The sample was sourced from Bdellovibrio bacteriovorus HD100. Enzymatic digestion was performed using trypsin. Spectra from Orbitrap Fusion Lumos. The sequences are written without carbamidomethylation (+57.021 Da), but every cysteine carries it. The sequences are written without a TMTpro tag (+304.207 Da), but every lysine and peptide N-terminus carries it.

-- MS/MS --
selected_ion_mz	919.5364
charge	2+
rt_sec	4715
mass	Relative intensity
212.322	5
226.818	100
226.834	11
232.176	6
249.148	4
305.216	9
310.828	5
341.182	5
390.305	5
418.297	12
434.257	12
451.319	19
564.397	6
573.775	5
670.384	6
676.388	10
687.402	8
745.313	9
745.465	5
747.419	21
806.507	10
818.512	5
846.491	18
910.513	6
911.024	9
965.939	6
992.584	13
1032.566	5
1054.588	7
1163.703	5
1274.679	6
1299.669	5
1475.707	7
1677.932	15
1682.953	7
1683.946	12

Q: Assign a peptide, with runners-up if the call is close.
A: EIEAVWGANIK
Confidence: 99%
Could also be: -

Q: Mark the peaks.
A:
mz,ion
451.319,y1 +K
564.397,y2 +I
806.507,y5 +GAN
992.584,y6 +W
434.257,b1 +E
676.388,b3 +IE
747.419,b4 +A
846.491,b5 +V
1032.566,b6 +W
1274.679,b9 +GAN
911.024,precursor-NH3(2+)
305.216,intact tag

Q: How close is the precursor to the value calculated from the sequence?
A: Taking 919.5370 as the calculated m/z, the error equals -0.7 ppm.

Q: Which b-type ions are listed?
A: b1, b3, b4, b5, b6 and b9.

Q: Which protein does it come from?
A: Nucleotide-utilizing enzyme (cinA, Q6MNP3), residues 38 to 48.

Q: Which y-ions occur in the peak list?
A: y1, y2, y5 and y6.